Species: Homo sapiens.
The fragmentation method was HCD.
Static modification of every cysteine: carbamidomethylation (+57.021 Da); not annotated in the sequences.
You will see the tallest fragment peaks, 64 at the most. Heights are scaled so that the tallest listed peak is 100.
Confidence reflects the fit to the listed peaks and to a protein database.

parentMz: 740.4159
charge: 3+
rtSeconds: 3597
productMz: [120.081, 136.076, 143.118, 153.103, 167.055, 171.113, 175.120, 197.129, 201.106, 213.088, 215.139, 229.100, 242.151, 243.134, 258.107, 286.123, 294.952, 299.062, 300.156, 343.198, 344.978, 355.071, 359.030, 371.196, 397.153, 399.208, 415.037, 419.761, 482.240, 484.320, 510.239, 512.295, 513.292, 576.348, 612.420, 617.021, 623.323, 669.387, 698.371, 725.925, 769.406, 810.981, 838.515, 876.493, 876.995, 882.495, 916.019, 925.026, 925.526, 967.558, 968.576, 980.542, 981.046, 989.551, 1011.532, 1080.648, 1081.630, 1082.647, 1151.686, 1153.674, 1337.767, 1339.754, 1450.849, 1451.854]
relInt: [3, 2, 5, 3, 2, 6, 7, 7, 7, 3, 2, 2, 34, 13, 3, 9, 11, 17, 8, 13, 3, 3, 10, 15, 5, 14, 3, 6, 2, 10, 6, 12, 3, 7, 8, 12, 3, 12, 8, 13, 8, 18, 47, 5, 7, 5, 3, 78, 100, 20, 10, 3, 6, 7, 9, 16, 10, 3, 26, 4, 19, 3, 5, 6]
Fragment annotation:
925.526	y16²⁺+i
925.026	y16²⁺
838.515	y7
242.151	b3
1151.686	y10
967.558	y8
1337.767	y11
810.981	y14²⁺
1080.648	y9
371.196	b4
399.208	internal PMGL
243.134	internal LE
343.198	a4
725.925	y12²⁺
512.295	internal PMGLL
669.387	y11²⁺
484.320	y4
286.123	internal PMG
769.406	b8
612.420	y5
698.371	internal PMGLLW
300.156	internal GLE
576.348	y10²⁺
201.106	internal PM-CO
175.120	y1
989.551	y17²⁺
876.995	y15²⁺+i
171.113	internal GL
419.761	y7²⁺
981.046	y17-NH3²⁺
1451.854	y12+i
143.118	internal GL-CO
876.493	y15²⁺
1450.849	y12
980.542	y17-H2O²⁺
916.019	y16-H2O²⁺
229.100	internal PM
215.139	internal LE-CO
Leading candidate: AGLEPMGLLWALEPEKPLVR
Probability: 99%
Calculated monoisotopic mass: 2218.2184 Da; Share of listed intensity explained: 80%; Bond coverage: 13 of 19; Residues whose order the peaks leave open: A1-L3, G7-L8, P14-E15, P17-V19